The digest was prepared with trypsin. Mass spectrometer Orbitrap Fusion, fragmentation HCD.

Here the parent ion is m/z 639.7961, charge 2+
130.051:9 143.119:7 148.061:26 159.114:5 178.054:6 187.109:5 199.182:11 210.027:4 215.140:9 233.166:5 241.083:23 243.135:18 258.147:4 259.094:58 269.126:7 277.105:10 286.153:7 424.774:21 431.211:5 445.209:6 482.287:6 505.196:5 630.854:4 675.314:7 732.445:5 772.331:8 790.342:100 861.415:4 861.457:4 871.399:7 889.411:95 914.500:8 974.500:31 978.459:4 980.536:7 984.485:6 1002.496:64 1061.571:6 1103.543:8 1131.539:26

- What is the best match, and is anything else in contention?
  1. ERPYEDVLEE [near certain]

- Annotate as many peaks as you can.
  {"790.342": "b6+", "889.411": "b7+", "1002.496": "b8+", "259.094": "y2-H2O+", "974.500": "a8+", "148.061": "y1+", "1131.539": "b9+", "243.135": "int. LE", "277.105": "y2+", "215.140": "int. LE-CO", "130.051": "y1-H2O+", "1103.543": "a9+", "772.331": "b6-H2O+", "871.399": "b7-H2O+", "269.126": "b2-NH3+", "286.153": "b2+", "675.314": "b5+", "984.485": "b8-H2O+", "445.209": "b7++", "505.196": "int. PYED", "861.415": "a7+"}

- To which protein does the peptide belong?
  Putative bacteriochlorophyllide d C-12(1)-methyltransferase (KsCSTR_20980, Q1Q2X1, Kuenenia stuttgartiensis), residues 196 to 205.

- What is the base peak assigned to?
  Ion: b6+. m/z: 790.342. Corresponds to the first 6 residues (ERPYED), charge 1+.

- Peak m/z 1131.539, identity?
  The peak at m/z 1131.539 is b9+: the first 9 residues (ERPYEDVLE), charge 1+.